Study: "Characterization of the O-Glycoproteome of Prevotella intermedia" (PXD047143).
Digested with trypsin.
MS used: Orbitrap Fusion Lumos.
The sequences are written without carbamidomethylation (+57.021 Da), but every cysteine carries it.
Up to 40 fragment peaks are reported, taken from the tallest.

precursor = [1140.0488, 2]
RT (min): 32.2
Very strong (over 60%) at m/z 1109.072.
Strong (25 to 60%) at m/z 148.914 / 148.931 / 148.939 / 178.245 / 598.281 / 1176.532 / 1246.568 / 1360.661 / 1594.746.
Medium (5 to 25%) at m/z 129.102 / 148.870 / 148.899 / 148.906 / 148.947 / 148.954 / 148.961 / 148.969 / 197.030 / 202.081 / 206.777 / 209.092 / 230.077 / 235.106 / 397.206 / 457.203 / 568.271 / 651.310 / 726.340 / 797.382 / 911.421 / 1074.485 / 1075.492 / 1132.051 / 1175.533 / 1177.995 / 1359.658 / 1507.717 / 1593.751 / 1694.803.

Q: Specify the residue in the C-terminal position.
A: Lysine, symbol K.

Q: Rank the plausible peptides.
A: LNDNKTSFIATYNAQSNSYK [very high, 99%]

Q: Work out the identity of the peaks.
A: [(397.206, "y3 +SYK"), (598.281, "y5 +SN"), (726.340, "y6 +Q"), (797.382, "y7 +A"), (911.421, "y8 +N"), (1074.485, "y9 +Y"), (1175.533, "y10 +T"), (1246.568, "y11 +A"), (1359.658, "y12 +I"), (1593.751, "y14 +SF"), (1694.803, "y15 +T"), (457.203, "b4"), (129.102, "y1-H2O"), (568.271, "b5-NH3")]